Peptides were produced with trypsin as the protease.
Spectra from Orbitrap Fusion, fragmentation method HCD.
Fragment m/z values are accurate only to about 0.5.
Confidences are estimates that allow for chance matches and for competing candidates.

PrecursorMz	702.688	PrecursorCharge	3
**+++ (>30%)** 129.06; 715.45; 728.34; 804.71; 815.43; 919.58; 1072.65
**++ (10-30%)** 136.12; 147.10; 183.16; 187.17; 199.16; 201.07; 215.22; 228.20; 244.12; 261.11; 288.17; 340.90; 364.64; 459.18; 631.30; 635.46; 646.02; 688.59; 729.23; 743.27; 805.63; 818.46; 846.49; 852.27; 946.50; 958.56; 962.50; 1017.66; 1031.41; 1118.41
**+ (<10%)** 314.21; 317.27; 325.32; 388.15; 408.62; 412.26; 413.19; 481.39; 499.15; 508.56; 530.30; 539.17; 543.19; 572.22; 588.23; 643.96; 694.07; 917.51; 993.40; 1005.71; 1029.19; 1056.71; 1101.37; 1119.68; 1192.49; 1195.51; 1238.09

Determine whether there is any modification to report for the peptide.
No modifications to list.

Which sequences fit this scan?
1) GVMLSEEELTAMSPTAAAVAK 99%

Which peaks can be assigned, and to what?
| m/z | ion |
|---|---|
| 147.10 | y1 |
| 317.27 | y3 |
| 388.15 | y4 |
| 459.18 | y5 |
| 530.30 | y6 |
| 631.30 | y7 |
| 728.34 | y8 |
| 815.43 | y9 |
| 946.50 | y10 |
| 1017.66 | y11 |
| 288.17 | b3 |
| 129.06 | a2 or y1-H2O |
| 201.07 | y2-NH3 or b4++ |
| 729.23 | y8 M+1 |

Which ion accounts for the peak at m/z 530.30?
The peak at m/z 530.30 is the ion y6, which here means the last 6 residues (AAAVAK), charge 1+.

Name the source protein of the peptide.
Nucleoprotein TPR (tpr, Q5EE04), residues 43 to 63 (other genes whose proteins hold it: 2).

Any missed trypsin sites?
Zero missed sites.